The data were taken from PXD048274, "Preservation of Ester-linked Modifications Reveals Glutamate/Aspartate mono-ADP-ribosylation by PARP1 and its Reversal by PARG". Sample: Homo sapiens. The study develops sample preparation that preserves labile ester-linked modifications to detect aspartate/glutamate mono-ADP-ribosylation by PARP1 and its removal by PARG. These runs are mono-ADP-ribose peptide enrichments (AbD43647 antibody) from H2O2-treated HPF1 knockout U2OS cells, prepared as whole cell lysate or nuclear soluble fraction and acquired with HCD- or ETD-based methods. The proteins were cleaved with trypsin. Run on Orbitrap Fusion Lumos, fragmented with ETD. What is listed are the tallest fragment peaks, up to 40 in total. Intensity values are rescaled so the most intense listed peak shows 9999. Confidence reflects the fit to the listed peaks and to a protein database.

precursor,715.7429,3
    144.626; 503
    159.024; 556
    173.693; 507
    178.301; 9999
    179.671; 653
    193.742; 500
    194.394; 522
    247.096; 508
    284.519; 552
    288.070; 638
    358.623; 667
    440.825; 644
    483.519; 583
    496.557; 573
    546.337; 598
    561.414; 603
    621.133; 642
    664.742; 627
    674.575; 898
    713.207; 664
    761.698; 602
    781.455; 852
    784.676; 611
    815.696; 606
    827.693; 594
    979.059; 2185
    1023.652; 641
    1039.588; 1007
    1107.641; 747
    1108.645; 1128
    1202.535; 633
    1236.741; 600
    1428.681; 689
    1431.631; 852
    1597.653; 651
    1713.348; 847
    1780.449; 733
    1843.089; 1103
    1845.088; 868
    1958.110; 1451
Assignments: {"z11": 1107.641, "z19++": 979.059, "c10": 1039.588, "z8+H": 781.455, "z11+H": 1108.645, "z12+H": 1236.741, "z18+H": 1843.089, "z19+H": 1958.110}
Likeliest peptide: TADGIVSHLKKQAGPASVPLR
Est. probability: 60%
Next best: something unlisted (40%)
Precursor neutral mass: 2144.207 Da